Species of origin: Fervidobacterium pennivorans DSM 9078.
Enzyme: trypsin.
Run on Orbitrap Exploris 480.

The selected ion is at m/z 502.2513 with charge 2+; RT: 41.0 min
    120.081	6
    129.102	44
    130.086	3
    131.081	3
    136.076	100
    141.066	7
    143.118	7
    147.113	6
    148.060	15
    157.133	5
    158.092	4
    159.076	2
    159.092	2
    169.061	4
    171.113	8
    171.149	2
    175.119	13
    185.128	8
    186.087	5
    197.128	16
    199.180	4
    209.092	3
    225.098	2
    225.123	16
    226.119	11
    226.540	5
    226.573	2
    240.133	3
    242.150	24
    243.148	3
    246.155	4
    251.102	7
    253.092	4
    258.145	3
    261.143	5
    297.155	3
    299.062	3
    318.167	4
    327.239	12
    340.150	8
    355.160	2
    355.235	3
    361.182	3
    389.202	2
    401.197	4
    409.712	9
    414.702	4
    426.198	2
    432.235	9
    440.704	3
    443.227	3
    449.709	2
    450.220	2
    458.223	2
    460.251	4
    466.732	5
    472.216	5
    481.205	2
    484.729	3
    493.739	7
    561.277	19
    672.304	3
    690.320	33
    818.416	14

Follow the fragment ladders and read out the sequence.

The precursor ion at m/z 502.2513 carries charge 2+, so its neutral mass is 1002.488 Da.

From a start of water plus a proton (19.018), the y ions read from the C-terminal end:
y1 175.119: +156.101 = R
y2 246.155: +71.036 = A
y3 432.235: +186.080 = W
y4 561.277: +129.042 = E
y5 690.320: +129.043 = E
y6 818.416: +128.096 = K
Last y ion to whole peptide (MH+): 185.08 = maybe A + N, or G + Q; order not shown

b ladder as read from the N-terminus, with a proton (1.007) as the base:
b2 186.087: +185.080 = maybe A + N, or G + Q; order not shown
b4 443.227: +257.140 = maybe E + K, or R + T; order not shown

What the steps support is [gap 185.080]KEEWAR; they leave the rest open.

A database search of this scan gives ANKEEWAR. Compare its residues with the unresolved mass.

The gap of 185.080 is AN, calculated 185.080.
The whole peptide comes to 1002.488 Da, against 1002.488 measured.

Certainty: 99%
Marked peaks:
  158.09 a2+
  159.09 Imm-W
  169.06 b2-NH3+
  175.12 y1+
  186.09 b2+
  246.16 y2+
  297.16 b3-NH3+
  401.20 y6-NH3++
  409.71 y6++
  426.20 b4-NH3+
  432.24 y3+
  443.23 b4+
  458.22 y7-NH3++
  466.73 y7++
  493.74 precursor-NH3++
  561.28 y4+
  672.30 y5-H2O+
  690.32 y5+
  818.42 y6+